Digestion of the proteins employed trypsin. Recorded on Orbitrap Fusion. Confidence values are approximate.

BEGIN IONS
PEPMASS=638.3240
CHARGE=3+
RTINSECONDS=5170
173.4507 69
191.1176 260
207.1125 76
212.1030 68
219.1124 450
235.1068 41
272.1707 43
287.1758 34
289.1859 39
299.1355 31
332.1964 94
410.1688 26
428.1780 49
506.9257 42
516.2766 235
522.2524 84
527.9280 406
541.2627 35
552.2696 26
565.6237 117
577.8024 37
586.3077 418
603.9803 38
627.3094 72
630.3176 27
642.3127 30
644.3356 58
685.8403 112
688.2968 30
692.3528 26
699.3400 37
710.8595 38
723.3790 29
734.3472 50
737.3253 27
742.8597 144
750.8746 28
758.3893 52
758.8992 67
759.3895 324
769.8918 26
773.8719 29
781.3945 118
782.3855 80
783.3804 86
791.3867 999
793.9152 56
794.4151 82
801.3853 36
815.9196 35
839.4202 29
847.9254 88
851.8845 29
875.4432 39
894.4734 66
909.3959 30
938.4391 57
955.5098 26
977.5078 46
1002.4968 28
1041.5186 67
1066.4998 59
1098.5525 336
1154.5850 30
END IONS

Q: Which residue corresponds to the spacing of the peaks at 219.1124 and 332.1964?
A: The two peaks differ by 113.0840; this matches leucine or isoleucine (L/I), residue mass 113.0841.

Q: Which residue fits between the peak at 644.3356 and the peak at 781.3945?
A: A residue mass of 137.0589, that of histidine (H), matches the observed gap of 137.0589.

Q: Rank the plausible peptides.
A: FALPNSEIM(+15.99)IHQPSGGAK (almost certain, 99%)

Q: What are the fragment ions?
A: 791.3867 -> b14^2, 219.1124 -> b2, 527.9280 -> y15^3, 191.1176 -> a2, 516.2766 -> y6, 742.8597 -> y14^2, 781.3945 -> y8, 565.6237 -> y16^3, 685.8403 -> y13^2, 332.1964 -> b3, 847.9254 -> y16^2, 782.3855 -> b14-18^2, 627.3094 -> y7-17, 212.1030 -> int PN, 1041.5186 -> y10, 894.4734 -> y9, 644.3356 -> y7, 734.3472 -> y14-17^2, 428.1780 -> int PNSE, 977.5078 -> y10-64, 710.8595 -> y14-64^2, 577.8024 -> y11^2, 699.3400 -> b12^2, 541.2627 -> int PNSEI, 299.1355 -> int PNS, 1154.5850 -> y11, 688.2968 -> int PNSEIM(+15.99), 642.3127 -> y12^2, 630.3176 -> b6